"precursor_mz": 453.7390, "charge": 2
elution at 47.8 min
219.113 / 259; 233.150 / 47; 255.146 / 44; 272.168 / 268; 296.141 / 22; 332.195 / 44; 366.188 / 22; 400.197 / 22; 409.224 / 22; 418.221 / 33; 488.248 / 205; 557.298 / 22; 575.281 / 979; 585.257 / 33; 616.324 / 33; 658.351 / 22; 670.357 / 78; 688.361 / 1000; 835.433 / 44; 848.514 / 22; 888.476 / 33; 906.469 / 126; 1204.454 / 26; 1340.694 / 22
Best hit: AFLSSEPR
Probability: 0.99
Next best: -
Mods: none; Backbone bonds with an ion: 5 of 7; Organism: Xenopus laevis; Measured neutral mass: 905.463 Da
Peak labels: [(219.113, "b2"), (255.146, "y2-NH3"), (272.168, "y2"), (332.195, "b3"), (418.221, "y7²⁺"), (488.248, "y4"), (575.281, "y5"), (670.357, "y6-H2O"), (688.361, "y6"), (835.433, "y7"), (906.469, "precursor")]

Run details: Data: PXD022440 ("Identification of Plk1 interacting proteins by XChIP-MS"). The sample derives from Xenopus laevis. Conditions of this sample: material: chromatin immunoprecipitate from sperm nuclei replicated in egg extract; extract: formaldehyde cross-linked chromatin immunoprecipitation, in-gel tryptic digest. The sample was digested using trypsin. These spectra were measured on TripleTOF 4600.